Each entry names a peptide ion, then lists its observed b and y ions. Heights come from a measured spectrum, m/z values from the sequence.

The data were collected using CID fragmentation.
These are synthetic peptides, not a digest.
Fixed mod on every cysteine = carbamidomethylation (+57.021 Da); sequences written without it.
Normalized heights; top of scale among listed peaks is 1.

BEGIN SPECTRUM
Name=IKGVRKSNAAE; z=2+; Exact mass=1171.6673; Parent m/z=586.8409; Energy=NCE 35
mz          norm. int.  ion
219.098     0.02        y2
242.186     0.05        b2
398.276     0.01        b4
437.741     0.02        y8(2+)
442.277     0.04        b8(2+)
466.251     0.21        y9(2+)
477.796     0.26        b9(2+)
491.210     0.09        y5
513.314     1.00        b10(2+)
530.299     0.31        y10(2+)
554.377     0.13        b5
619.305     0.04        y6
682.472     0.06        b6
769.504     0.03        b7
775.406     0.07        y7
883.547     0.02        b8
931.496     0.49        y9
954.584     0.01        b9
1025.621    0.01        b10
END SPECTRUM

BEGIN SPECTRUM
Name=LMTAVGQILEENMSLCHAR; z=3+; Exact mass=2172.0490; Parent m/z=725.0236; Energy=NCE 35
mz          norm. int.  ion
245.132     0.03        b2
346.180     0.02        b3
417.217     0.01        b4
494.726     0.01        y8(2+)
516.285     0.04        b5
543.246     0.02        y4
559.247     0.01        y9(2+)
623.769     0.03        y10(2+)
656.330     0.01        y5
680.311     0.06        y11(2+)
701.365     0.02        b7
736.853     0.04        y12(2+)
743.362     0.02        y6
800.882     0.07        y13(2+)
829.393     0.66        y14(2+)
878.927     0.33        y15(2+)
914.446     0.20        y16(2+)
964.969     1.00        y17(2+)
1030.490    0.05        y18(2+)
END SPECTRUM

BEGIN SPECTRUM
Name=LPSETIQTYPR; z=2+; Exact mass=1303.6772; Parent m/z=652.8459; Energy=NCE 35
mz          norm. int.  ion
211.144     0.03        b2
272.172     0.18        y2
298.176     0.02        b3
427.219     0.05        b4
435.235     0.18        y3
528.266     0.09        b5
536.283     0.26        y4
547.777     0.01        y9(2+)
596.304     1.00        y10(2+)
641.350     0.05        b6
664.341     0.37        y5
769.409     0.06        b7
777.425     0.23        y6
870.457     0.03        b8
878.473     0.29        y7
1007.516    0.13        y8
1033.520    0.05        b9
1094.548    0.32        y9
1191.600    0.03        y10
END SPECTRUM

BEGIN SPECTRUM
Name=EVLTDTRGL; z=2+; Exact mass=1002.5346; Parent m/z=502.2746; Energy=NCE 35
mz          norm. int.  ion
189.123     0.15        y2
229.118     0.26        b2
331.677     0.13        y6(2+)
342.202     0.15        b3
345.224     0.11        y3
388.219     0.81        y7(2+)
408.217     0.04        b7(2+)
436.727     0.72        b8(2+)
437.753     0.19        y8(2+)
443.250     0.13        b4
446.272     0.62        y4
561.299     0.96        y5
659.325     0.06        b6
662.347     1.00        y6
775.431     0.53        y7
815.426     0.06        b7
872.447     0.15        b8
END SPECTRUM

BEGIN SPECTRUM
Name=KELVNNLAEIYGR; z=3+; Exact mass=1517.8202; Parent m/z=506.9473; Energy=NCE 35
mz          norm. int.  ion
175.119     0.02        y1
232.140     0.20        y2
254.648     0.07        y4(2+)
319.169     0.10        y5(2+)
349.695     0.14        b6(2+)
354.687     0.15        y6(2+)
371.229     0.02        b3
395.204     0.62        y3
406.237     0.59        b7(2+)
411.229     0.03        y7(2+)
441.756     0.48        b8(2+)
468.251     0.01        y8(2+)
470.297     0.09        b4
525.272     0.03        y9(2+)
562.819     0.59        b10(2+)
574.807     0.01        y10(2+)
584.340     0.02        b5
637.330     0.93        y5
644.351     0.17        b11(2+)
672.862     0.01        b12(2+)
698.383     0.34        b6
708.367     1.00        y6
811.467     0.16        b7
882.504     0.14        b8
1011.547    0.09        b9
END SPECTRUM

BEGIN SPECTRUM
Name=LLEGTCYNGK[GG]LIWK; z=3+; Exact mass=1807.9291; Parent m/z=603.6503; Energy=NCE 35
mz          norm. int.  ion
227.175     0.16        b2
333.192     0.05        y2
356.218     0.03        b3
429.763     0.02        y6(2+)
446.276     0.02        y3
486.785     0.02        y7(2+)
514.287     0.01        b5
559.360     0.04        y4
568.317     0.03        y8(2+)
648.332     0.04        y9(2+)
674.318     0.01        b6
698.856     0.05        y10(2+)
727.366     0.28        y11(2+)
791.888     1.00        y12(2+)
831.919     0.02        b13(2+)
848.430     0.11        y13(2+)
858.520     0.02        y6
972.562     0.01        y7
1250.583    0.01        b10
END SPECTRUM

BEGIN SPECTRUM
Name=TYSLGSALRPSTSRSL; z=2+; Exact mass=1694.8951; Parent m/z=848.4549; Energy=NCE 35
mz          norm. int.  ion
265.118     0.04        b2
352.150     0.04        b3
375.235     0.02        y3
462.267     0.05        y4
508.796     0.02        y9(2+)
544.315     0.03        y10(2+)
563.315     0.04        y5
587.831     0.04        y11(2+)
616.341     0.09        y12(2+)
617.825     0.03        b12(2+)
650.347     0.05        y6
661.341     0.02        b13(2+)
672.883     0.07        y13(2+)
680.325     0.02        b7
716.399     0.10        y14(2+)
739.392     0.60        b14(2+)
747.400     1.00        y7
782.908     0.49        b15(2+)
793.409     0.14        b8
797.931     0.10        y15(2+)
903.501     0.02        y8
949.510     0.52        b9
1016.585    0.02        y9
1046.563    0.01        b10
1133.595    0.04        b11
1174.654    0.02        y11
1231.675    0.02        y12
1234.643    0.05        b12
1321.675    0.04        b13
END SPECTRUM

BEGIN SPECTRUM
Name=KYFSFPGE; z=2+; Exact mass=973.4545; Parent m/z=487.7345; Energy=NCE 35
mz          norm. int.  ion
148.060     0.04        y1
205.082     0.04        y2
292.166     0.05        b2
302.135     0.97        y3
337.171     0.02        b5(2+)
385.697     0.06        b6(2+)
414.208     0.06        b7(2+)
439.234     0.19        b3
449.203     0.14        y4
526.266     0.13        b4
536.235     0.12        y5
673.334     1.00        b5
683.304     0.07        y6
770.387     0.03        b6
827.409     0.11        b7
846.367     0.01        y7
END SPECTRUM